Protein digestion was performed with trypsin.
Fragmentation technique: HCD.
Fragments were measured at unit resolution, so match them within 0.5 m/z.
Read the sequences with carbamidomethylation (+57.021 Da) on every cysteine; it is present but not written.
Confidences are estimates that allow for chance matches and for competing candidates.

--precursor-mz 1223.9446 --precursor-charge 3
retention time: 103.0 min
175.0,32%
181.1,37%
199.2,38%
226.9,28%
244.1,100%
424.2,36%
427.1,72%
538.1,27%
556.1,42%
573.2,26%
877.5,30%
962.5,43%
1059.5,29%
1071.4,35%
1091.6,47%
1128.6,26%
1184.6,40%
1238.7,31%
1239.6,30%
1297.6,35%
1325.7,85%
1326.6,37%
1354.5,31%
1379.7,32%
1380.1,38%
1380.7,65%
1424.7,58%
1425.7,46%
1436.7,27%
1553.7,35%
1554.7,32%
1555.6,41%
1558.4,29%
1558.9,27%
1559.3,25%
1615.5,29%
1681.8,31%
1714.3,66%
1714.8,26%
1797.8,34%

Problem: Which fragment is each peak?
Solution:
y1+	175.0
y3++	181.1
y5+	573.2
y8+	962.5
y9+	1091.6
y10+	1238.7
y11+	1325.7
y12+	1424.7
y13+	1553.7
y14+	1681.8
y20++	1184.6
y23++	1380.1
y24++	1436.7
y26++	1558.4
y29++	1714.3
b2+	244.1
b9+	1059.5
b23++	1354.5
b2-NH3+	226.9
b5-NH3+	538.1
y10+ M+1	1239.6
y11+ M+1	1326.6
y12+ M+1	1425.7
y13+ M+1	1554.7

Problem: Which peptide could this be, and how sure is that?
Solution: DQPTIDEIFQDLDTNKDKEVSFEEFIVLVSR, probability 0.99